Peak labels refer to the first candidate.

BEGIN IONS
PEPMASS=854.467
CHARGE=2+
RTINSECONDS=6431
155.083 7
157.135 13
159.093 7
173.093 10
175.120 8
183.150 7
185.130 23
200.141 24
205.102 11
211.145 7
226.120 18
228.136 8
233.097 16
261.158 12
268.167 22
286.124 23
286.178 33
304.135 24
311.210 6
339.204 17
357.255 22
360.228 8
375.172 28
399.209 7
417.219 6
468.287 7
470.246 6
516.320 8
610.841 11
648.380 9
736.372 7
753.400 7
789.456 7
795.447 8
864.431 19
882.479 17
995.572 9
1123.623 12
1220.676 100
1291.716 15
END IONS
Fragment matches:
- 357.255: y3 +PLK
- 648.380: y5 +YQ
- 795.447: y6 +F
- 882.479: y7 +S
- 995.572: y8 +L
- 1123.623: y10 +GA
- 1220.676: y11 +P
- 610.841: y11^2+
- 1291.716: y12 +A
- 185.130: b2 +IA
- 286.178: b3 +T
- 417.219: b4 +M
- 468.287: y4-17
- 753.400: y14-18^2+
- 268.167: b3-18
- 399.209: b4-18
- 470.246: b5-18
- 157.135: a2
- 155.083: internal PG
- 173.093: internal AT
- 183.150: internal PL-28
- 205.102: internal TM-28
- 211.145: internal PL
- 226.120: internal QP
- 233.097: internal TM
- 286.124: internal ATM-18
- 304.135: internal ATM
- 339.204: internal QPL
- 375.172: internal ATMA
Candidate: IATMAPGALSFYQPLK
Estimated confidence: 99%
Mods: none | Precursor neutral mass: 1706.919 Da | Specificity: one end was not made by the enzyme | Order not shown by the fragments: I1-A2, G7-A8, Y12-Q13, P14-K16

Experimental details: Sample organism: Bombyx mori. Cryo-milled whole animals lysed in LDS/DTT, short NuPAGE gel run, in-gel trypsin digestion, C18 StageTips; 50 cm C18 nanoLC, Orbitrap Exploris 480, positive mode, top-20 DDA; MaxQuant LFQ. Recorded for this sample: material: whole animal; time: egg, freshly laid (white); stage: egg. The digesting enzyme was trypsin. Spectra were acquired by HCD fragmentation; the instrument was Orbitrap Exploris 480.